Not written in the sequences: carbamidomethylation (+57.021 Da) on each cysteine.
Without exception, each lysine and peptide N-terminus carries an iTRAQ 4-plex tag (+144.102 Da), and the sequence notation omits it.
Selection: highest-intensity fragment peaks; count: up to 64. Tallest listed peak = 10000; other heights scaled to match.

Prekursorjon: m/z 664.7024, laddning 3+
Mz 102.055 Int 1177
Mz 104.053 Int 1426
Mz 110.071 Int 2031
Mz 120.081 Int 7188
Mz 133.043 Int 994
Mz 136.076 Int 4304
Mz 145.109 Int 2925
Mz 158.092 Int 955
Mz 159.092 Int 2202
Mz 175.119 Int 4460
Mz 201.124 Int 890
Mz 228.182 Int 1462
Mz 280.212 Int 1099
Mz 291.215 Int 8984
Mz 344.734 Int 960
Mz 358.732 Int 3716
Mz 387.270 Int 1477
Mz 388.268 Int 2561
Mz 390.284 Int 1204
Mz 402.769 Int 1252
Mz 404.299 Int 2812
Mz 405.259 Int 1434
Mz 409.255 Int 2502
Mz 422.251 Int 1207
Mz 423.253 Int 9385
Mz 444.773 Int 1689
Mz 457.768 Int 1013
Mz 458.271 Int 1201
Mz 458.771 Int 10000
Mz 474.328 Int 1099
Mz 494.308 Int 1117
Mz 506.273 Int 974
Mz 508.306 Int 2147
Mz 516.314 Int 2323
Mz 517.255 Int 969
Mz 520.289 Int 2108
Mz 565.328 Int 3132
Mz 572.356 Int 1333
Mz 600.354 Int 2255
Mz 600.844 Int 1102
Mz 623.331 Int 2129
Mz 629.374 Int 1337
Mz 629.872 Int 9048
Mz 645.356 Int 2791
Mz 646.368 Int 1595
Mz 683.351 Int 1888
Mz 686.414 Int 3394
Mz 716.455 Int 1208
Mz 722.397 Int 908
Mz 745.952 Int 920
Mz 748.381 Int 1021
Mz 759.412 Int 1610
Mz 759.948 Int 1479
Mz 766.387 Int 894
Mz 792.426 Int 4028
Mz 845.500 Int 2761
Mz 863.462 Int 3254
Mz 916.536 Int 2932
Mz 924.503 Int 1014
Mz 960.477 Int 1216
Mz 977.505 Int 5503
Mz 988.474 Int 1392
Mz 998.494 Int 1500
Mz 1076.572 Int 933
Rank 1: GKIEEAVNAFEELVR, very high
Modifications: only the fixed ones; Elemental formula: C83[13C]6H146N22[15N]2O27; Error: -3.9 ppm; Bonds covered: 11 of 14; Protein's organism: Mus musculus; Precursor neutral mass: 1991.085 Da
Identified fragments:
ion	m/z
b6++	458.77
b5++	423.25
immonium F	120.08
y8	977.51
y1	175.12
y6	792.43
b4++	358.73
y7	863.46
b8++	565.33
b6	916.54
intact tag	145.11
y5	645.36
b5	845.50
y4	516.31
b7++	508.31
y3	387.27
y8-NH3	960.48
b4	716.46
immonium E	102.06
b9++	600.84
b2	474.33
y1-NH3	158.09
y9	1076.57

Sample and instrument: Sample species: Mus musculus. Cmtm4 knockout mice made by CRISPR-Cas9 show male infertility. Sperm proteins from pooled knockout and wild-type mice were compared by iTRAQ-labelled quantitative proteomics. Experimental condition: material: sperm; itraq mix: Cmtm4 knockout and wild type. Peptides were generated by digestion with trypsin. Instrument | Q Exactive.